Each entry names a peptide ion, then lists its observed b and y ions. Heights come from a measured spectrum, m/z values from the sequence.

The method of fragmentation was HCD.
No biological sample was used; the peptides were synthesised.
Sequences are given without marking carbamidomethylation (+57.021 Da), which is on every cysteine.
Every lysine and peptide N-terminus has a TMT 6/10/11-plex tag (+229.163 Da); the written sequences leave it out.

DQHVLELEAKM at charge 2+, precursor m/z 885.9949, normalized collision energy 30
345.197 100 b1+
473.256 50 b2+
507.316 25 y2+
578.353 48 y3+
610.315 84 b3+
707.396 32 y4+
709.383 78 b4+
713.900 5 y10++
811.469 85 b10++
820.480 78 y5+
822.467 43 b5+
949.523 39 y6+
951.510 47 b6+
1062.607 75 y7+
1064.594 19 b7+
1161.675 29 y8+
1193.636 23 b8+
1264.673 7 b9+
1298.734 20 y9+
1426.793 12 y10+

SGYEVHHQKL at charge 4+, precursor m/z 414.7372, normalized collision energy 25
132.102 9 y1+
297.850 4 y5+++
309.213 2 y3++
317.202 4 b1+
330.873 21 y6+++
347.177 1 b7+++
373.887 4 y7+++
374.224 100 b2+
377.742 29 y4++
389.863 14 b8+++
428.242 3 y8+++
446.272 67 y5++
451.732 6 b6++
489.360 22 y2+
495.806 57 y6++
508.949 47 b9+++
520.262 20 b7++
537.287 63 b3+
560.327 54 y7++
584.291 5 b8++
617.418 16 y3+
641.859 2 y8++
666.330 37 b4+
754.477 12 y4+
765.398 5 b5+
902.457 8 b6+

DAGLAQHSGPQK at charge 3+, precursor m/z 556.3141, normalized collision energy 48
301.197 6 y3++
345.197 28 b1+
376.276 43 y1+
416.234 21 b2+
461.751 1 b7++
473.256 87 b3+
504.334 14 y2+
505.267 1 b8++
586.340 100 b4+
601.387 23 y3+
657.377 65 b5+
658.409 39 y4+
745.441 20 y5+
785.435 30 b6+
882.500 2 y6+

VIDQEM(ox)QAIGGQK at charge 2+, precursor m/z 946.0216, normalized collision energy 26
329.239 41 b1+
376.276 27 y1+
442.323 32 b2+
504.334 9 y2+
557.350 100 b3+
561.356 14 y3+
618.377 68 y4+
685.408 14 b4+
731.461 23 y5+
802.498 18 y6+
814.451 23 b5+
930.557 9 y7+
961.486 5 b6+
1077.592 9 y8+
1089.545 5 b7+
1160.582 9 b8+
1273.666 14 b9+
1334.694 18 y10+
1449.720 9 y11+
1562.805 9 y12+

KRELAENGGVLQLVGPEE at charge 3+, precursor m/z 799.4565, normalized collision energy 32
148.060 2 y1+
277.103 5 y2+
374.156 40 y3+
431.177 40 y4+
436.790 1 b3++
528.850 1 b5++
530.246 6 y5+
587.428 2 b1+
593.371 4 b6++
643.330 1 y6+
650.393 2 b7++
678.904 2 b8++
707.414 18 b9++
756.949 41 b10++
813.491 38 b11++
877.520 100 b12++
934.062 44 b13++
983.596 18 b14++
1012.107 12 b15++

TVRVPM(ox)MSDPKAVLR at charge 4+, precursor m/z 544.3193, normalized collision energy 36
175.119 17 y1+
288.203 1 y2+
293.697 7 b3++
331.218 2 b1+
343.232 1 b4++
430.286 2 b2+
456.813 100 y6++
458.309 2 y4+
497.274 2 y11+++
514.327 3 y7++
557.843 3 y8++
572.990 3 b11+++
596.669 3 b12+++
623.363 5 y9++
629.691 3 b13+++
631.825 17 b9++
667.386 3 b14+++
745.407 2 y11++

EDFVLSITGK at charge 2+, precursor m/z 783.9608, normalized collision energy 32
359.213 26 b1+
376.276 16 y1+
433.297 37 y2+
474.240 100 b2+
534.345 61 y3+
621.308 47 b3+
647.429 25 y4+
720.377 66 b4+
734.461 69 y5+
833.461 52 b5+
847.545 63 y6+
920.493 34 b6+
946.613 29 y7+
1033.577 15 b7+
1093.682 50 y8+
1134.624 13 b8+
1191.646 9 b9+
1208.709 22 y9+

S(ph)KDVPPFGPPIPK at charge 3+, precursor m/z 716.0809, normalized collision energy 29
376.276 11 y1+
377.717 1 b2++
390.763 44 y5++
397.169 3 b1+
419.273 2 y6++
435.230 30 b3++
473.328 54 y2+
484.765 58 b4++
533.291 17 b5++
541.334 3 y8++
581.817 2 b6++
586.413 3 y3+
589.860 100 y9++
655.352 15 b7++
732.389 5 b9++
780.518 19 y5+
869.453 3 b3+
875.537 2 y12++
968.522 17 b4+
984.608 3 y7+
1081.661 7 y8+
1178.714 16 y9+
1277.782 3 y10+
1366.717 2 b8+

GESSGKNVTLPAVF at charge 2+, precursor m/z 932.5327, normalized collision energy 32
166.086 3 y1+
265.155 9 y2+
287.192 1 b1+
416.234 4 b2+
433.245 19 y4+
503.266 2 b3+
546.329 3 y5+
559.814 7 b7++
590.298 1 b4+
609.348 15 b8++
659.872 55 b9++
681.403 1 y11++
716.414 100 b10++
764.940 8 b11++
800.459 50 b12++
849.993 34 b13++
1004.578 2 b6+
1118.621 2 b7+
1217.689 3 b8+
1318.737 5 b9+
1431.821 8 b10+

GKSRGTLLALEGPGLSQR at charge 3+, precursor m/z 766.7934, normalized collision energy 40
175.119 100 y1+
287.192 5 b1+
303.178 14 y2+
390.210 14 y3+
444.295 10 b4++
503.294 8 y4+
523.330 10 b6++
560.315 10 y5+
579.872 23 b7++
636.414 45 b8++
644.450 3 b2+
657.368 26 y6+
671.932 69 b9++
714.389 89 y7+
728.474 27 b10++
792.995 41 b11++
821.506 41 b12++
843.432 20 y8+
898.543 22 b14++
956.516 17 y9+
1027.553 19 y10+
1062.631 25 b17++
1140.637 7 y11+
1253.721 5 y12+
1271.820 4 b8+
1411.790 7 y14+

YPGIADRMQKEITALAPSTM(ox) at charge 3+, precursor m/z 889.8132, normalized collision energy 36
166.053 49 y1+
267.101 69 y2+
354.133 14 y3+
393.234 84 b1+
451.186 98 y4+
501.782 4 b7++
522.223 18 y5+
547.308 4 b3+
631.332 3 b9++
660.392 6 b4+
731.429 3 b5+
809.961 4 b10++
846.456 19 b6+
874.482 29 b11++
931.024 21 b12++
981.548 59 b13++
1017.066 100 b14++
1073.608 88 b15++
1109.127 56 b16++

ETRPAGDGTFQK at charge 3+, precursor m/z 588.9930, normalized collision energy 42
308.684 23 b3++
359.213 36 b1+
376.276 85 y1+
392.729 3 b5++
421.240 9 b6++
460.260 15 b2+
478.754 100 b7++
504.334 57 y2+
507.264 5 b8++
557.788 10 b9++
616.362 10 b3+
631.322 8 b10++
651.403 38 y3+
653.359 8 y10++
695.352 9 b11++
703.883 14 y11++
752.450 8 y4+
809.472 45 y5+
956.500 15 b7+
981.520 5 y7+
1149.610 6 y9+